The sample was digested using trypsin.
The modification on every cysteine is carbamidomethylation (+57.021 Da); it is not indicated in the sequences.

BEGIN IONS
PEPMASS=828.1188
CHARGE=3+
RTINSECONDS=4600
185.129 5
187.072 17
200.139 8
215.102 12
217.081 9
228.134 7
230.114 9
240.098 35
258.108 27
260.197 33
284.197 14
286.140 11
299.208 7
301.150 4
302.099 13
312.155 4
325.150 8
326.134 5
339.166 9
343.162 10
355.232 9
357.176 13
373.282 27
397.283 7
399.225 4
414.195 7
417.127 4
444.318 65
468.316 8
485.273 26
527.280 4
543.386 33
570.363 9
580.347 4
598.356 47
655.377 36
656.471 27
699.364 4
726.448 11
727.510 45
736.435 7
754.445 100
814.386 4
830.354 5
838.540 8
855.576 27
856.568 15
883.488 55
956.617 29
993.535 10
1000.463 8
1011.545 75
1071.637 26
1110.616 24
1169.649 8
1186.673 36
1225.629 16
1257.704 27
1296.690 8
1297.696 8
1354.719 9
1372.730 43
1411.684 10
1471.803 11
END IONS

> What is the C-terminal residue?
K (lysine).

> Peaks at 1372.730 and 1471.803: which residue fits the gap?
Between the peaks lies a gap of 99.073, matching valine (V), for which the residue mass is 99.068.

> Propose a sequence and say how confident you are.
1. KGLGEIGVEQVDADDTQALVALIK: 99%

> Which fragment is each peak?
y2+ = 260.197; y3+ = 373.282; y4+ = 444.318; y5+ = 543.386; y6+ = 656.471; y7+ = 727.510; y9+ = 956.617; y10+ = 1071.637; y11+ = 1186.673; y12+ = 1257.704; y13+ = 1372.730; y14+ = 1471.803; b3+ = 299.208; b5+ = 485.273; b6+ = 598.356; b7+ = 655.377; b8+ = 754.445; b9+ = 883.488; b10+ = 1011.545; b11+ = 1110.616; b13+ = 1296.690; b16++ = 814.386; y8-NH3+ = 838.540; y11-NH3+ = 1169.649; y13-H2O+ = 1354.719; b6-H2O+ = 580.347; b8-H2O+ = 736.435; b10-H2O+ = 993.535; a6+ = 570.363; a8+ = 726.448; internal AL = 185.129; internal GE = 187.072; internal QV-CO = 200.139; internal VD = 215.102; internal DT = 217.081; internal QV = 228.134; internal TQ = 230.114; internal EQ-H2O = 240.098; internal EQ = 258.108; internal ALV = 284.197; internal GVE = 286.140; internal TQA = 301.150; internal DAD = 302.099; internal VEQ-H2O = 339.166; internal QVD = 343.162; internal ALVA = 355.232; internal VEQ = 357.176; internal LVAL = 397.283; internal EIGV = 399.225; internal GVEQ = 414.195; internal DADD = 417.127; b13+ M+1 = 1297.696